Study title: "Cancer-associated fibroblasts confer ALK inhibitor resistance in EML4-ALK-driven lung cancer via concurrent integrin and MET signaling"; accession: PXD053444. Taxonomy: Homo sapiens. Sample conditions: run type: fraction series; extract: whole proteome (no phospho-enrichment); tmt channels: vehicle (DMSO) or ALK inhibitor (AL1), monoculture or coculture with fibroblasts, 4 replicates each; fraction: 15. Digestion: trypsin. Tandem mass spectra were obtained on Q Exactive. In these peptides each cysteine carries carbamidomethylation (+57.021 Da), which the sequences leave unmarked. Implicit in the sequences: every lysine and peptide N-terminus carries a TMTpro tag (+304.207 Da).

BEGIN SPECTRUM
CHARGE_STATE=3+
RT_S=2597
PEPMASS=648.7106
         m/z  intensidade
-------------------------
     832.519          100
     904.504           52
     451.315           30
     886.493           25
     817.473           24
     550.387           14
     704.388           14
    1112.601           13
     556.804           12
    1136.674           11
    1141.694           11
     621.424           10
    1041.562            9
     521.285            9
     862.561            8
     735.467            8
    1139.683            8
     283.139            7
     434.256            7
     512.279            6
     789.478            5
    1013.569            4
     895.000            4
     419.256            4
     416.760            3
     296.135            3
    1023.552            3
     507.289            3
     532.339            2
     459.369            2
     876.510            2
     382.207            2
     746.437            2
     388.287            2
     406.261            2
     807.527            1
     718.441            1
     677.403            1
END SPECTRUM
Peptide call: NLDGISHAPNAVK [0.99]
Modified residues: only the fixed ones
Molecular formula: C73[13C]14H144N20[15N]4O25
Share of listed intensity explained: 86%
Bonds covered: 11 of 12
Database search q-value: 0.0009
From protein: Gamma-glutamyl hydrolase (GGH, Q92820)
Position in protein: 254-266
Measured neutral mass: 1943.110 Da
Ions assigned:
ion	m/z
int APN	283.139
int SHA	296.135
int PNAV	382.207
y5 2+	416.760
b1	419.256
y1	451.315
b7-H2O 2+	512.279
b7 2+	521.285
b2	532.339
y2	550.387
b8 2+	556.804
y3	621.424
b4	704.388
y4-NH3	718.441
y4	735.467
a5	789.478
b5	817.473
y5	832.519
a6	876.510
b6-H2O	886.493
b6	904.504
a7	1013.569
b7-H2O	1023.552
b7	1041.562
b8	1112.601